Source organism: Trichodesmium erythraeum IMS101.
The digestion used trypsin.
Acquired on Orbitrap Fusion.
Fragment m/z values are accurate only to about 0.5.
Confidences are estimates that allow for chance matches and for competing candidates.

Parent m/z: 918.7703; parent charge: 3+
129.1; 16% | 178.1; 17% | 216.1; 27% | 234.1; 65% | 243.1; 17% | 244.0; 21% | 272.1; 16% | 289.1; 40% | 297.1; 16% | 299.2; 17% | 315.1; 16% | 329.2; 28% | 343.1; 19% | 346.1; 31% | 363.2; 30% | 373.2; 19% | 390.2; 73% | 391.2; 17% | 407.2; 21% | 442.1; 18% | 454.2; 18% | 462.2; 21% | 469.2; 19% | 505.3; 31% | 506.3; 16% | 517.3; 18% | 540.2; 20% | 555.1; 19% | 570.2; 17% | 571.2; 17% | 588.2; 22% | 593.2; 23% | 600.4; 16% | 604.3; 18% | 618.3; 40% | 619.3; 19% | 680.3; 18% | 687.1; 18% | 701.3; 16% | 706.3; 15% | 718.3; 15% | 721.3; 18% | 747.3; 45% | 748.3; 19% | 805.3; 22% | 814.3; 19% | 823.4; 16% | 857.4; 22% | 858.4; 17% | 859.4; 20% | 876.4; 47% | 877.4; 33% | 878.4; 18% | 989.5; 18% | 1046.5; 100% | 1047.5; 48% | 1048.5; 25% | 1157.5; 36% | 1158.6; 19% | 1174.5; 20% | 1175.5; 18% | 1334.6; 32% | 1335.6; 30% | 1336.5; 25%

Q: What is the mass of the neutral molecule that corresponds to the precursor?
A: 2753.289 Da, where the mass equals 3 times (m/z − 1.00728).

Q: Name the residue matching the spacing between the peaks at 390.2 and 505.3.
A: A residue mass of 115.0, that of aspartate (D), matches the observed gap of 115.1.

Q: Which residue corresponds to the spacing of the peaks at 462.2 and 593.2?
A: Subtraction gives 131.0, which matches the residue mass of methionine (M) (131.0).

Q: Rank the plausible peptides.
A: VSQFMQTLQDEIC(cam)QGLEELDGVSK
Reliability: firm, 99%

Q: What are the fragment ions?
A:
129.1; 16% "y1-H2O" | 178.1; 17% "?" | 216.1; 27% "y2-H2O" | 234.1; 65% "y2" | 243.1; 17% "?" | 244.0; 21% "?" | 272.1; 16% "?" | 289.1; 40% "?" | 297.1; 16% "b3-H2O or b5 2+" | 299.2; 17% "?" | 315.1; 16% "b3" | 329.2; 28% "?" | 343.1; 19% "?" | 346.1; 31% "?" | 363.2; 30% "?" | 373.2; 19% "y4-NH3" | 390.2; 73% "y4" | 391.2; 17% "y4 iso1" | 407.2; 21% "?" | 442.1; 18% "?" | 454.2; 18% "?" | 462.2; 21% "b4" | 469.2; 19% "?" | 505.3; 31% "y5" | 506.3; 16% "?" | 517.3; 18% "?" | 540.2; 20% "?" | 555.1; 19% "?" | 570.2; 17% "?" | 571.2; 17% "?" | 588.2; 22% "?" | 593.2; 23% "b5" | 600.4; 16% "y6-H2O" | 604.3; 18% "?" | 618.3; 40% "y6" | 619.3; 19% "y6 iso1" | 680.3; 18% "?" | 687.1; 18% "?" | 701.3; 16% "?" | 706.3; 15% "?" | 718.3; 15% "?" | 721.3; 18% "b6" | 747.3; 45% "y7" | 748.3; 19% "y7 iso1" | 805.3; 22% "b7-NH3" | 814.3; 19% "?" | 823.4; 16% "?" | 857.4; 22% "?" | 858.4; 17% "?" | 859.4; 20% "y8-NH3" | 876.4; 47% "y8" | 877.4; 33% "y8 iso1" | 878.4; 18% "?" | 989.5; 18% "y9" | 1046.5; 100% "y10" | 1047.5; 48% "y10 iso1" | 1048.5; 25% "?" | 1157.5; 36% "y11-NH3" | 1158.6; 19% "y11-NH3 iso1" | 1174.5; 20% "y11" | 1175.5; 18% "y11 iso1" | 1334.6; 32% "y12" | 1335.6; 30% "y12 iso1" | 1336.5; 25% "?"

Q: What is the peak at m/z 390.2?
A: m/z 390.2 is assigned as y4, that is, the last 4 residues (GVSK), charge 1+.

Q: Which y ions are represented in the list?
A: y2, y4, y5, y6, y7, y8, y9, y10, y11 and y12.

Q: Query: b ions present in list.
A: b3, b4, b5 and b6.

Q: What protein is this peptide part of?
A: Oxygen-dependent coproporphyrinogen-III oxidase (hemF, Q116P7), residues 23 to 46.